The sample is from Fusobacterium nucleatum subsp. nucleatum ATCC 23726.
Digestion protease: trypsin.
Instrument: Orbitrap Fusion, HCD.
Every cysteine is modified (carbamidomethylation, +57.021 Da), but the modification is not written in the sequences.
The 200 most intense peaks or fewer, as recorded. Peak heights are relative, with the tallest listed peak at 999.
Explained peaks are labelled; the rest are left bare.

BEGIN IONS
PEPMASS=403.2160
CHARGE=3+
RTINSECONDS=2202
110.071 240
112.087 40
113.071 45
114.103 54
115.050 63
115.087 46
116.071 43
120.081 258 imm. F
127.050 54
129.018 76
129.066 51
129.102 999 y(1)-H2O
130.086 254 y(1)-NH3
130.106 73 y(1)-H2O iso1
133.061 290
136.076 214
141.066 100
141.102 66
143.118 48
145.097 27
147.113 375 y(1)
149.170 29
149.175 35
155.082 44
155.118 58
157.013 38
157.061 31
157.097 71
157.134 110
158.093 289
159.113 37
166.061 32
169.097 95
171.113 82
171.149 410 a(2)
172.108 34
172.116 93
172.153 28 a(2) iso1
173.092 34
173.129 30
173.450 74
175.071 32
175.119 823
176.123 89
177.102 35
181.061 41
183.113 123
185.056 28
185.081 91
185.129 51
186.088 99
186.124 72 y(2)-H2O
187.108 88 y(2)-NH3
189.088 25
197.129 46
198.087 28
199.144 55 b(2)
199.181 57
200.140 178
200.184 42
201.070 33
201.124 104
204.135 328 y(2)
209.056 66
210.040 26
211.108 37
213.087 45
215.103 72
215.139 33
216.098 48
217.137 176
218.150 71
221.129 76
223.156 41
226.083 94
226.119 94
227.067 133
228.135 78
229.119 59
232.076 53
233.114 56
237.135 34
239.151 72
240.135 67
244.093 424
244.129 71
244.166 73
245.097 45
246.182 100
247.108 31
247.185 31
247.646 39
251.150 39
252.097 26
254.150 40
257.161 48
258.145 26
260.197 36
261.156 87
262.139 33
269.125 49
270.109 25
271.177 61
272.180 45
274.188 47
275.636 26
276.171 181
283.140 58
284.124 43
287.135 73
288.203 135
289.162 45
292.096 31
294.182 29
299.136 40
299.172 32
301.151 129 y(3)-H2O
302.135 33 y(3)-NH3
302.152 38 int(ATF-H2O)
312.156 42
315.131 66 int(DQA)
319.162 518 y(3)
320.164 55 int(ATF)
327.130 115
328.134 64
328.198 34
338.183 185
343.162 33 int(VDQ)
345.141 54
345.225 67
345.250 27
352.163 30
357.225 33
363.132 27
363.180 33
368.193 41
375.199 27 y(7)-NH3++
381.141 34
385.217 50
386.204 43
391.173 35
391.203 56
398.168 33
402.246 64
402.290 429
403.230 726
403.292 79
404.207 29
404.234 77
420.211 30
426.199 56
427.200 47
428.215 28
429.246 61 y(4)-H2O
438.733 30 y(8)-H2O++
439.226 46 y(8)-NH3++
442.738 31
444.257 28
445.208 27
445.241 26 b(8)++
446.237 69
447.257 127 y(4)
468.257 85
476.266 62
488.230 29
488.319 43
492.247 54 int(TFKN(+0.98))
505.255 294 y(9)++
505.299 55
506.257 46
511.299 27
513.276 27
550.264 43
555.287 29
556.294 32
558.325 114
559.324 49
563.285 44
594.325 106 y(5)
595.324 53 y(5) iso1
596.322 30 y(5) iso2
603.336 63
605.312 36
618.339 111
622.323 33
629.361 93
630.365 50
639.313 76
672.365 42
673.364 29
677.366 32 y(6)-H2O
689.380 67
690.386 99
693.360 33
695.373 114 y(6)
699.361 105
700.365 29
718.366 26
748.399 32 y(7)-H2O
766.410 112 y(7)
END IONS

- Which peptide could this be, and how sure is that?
  VVDQATFKN(+0.98)GK
Confidence: secure

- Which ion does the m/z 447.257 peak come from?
  Identity of m/z 447.257: y(4) - the last 4 residues (KNGK), charge 1+.